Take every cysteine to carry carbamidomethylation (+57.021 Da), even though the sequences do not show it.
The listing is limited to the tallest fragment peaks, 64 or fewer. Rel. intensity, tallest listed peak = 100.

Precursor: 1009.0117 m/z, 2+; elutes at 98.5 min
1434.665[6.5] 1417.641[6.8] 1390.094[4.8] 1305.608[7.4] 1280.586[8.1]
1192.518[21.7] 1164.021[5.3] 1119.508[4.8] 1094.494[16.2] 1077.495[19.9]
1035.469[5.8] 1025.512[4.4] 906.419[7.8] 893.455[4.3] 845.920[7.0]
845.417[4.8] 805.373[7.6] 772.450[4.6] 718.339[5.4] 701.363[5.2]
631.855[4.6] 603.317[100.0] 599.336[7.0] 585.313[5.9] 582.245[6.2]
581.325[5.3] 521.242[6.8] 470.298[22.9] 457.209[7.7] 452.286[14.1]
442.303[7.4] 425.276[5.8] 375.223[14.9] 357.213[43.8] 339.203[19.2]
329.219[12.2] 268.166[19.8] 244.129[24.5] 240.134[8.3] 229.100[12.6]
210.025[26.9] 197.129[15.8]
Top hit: ITAALLELDGNTSDPMVEK
How sure: 99%
Not ruled out: none in contention
Molecular formula: C86H145N21O32S
Calculated mass: 2016.0085 Da
Mass error: +0.2 ppm
Intensity explained: 73%
Bond coverage: 11 of 18
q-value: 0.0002
Termini: one end was not made by the enzyme
Stretches of unproven order: I1-A4, G10-N11, P15-M16, V17-K19
Peak labels:
197.13 → b2-H2O
229.10 → internal PM
244.13 → internal TAA
268.17 → b3-H2O
329.22 → a4
339.20 → b4-H2O
357.21 → b4
375.22 → y3
442.30 → a5
452.29 → b5-H2O
457.21 → internal PMVE
470.30 → b5
585.31 → y5-H2O
603.32 → y5
718.34 → y6
805.37 → y7
906.42 → y8
1077.50 → y10
1192.52 → y11
1305.61 → y12
1417.64 → y13-NH3
1434.67 → y13

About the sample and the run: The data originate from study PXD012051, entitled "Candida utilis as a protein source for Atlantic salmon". The sample was obtained from Salmo salar. Conditions of this sample: material: blood plasma. Protease for the digest: trypsin. Measured on Q Exactive.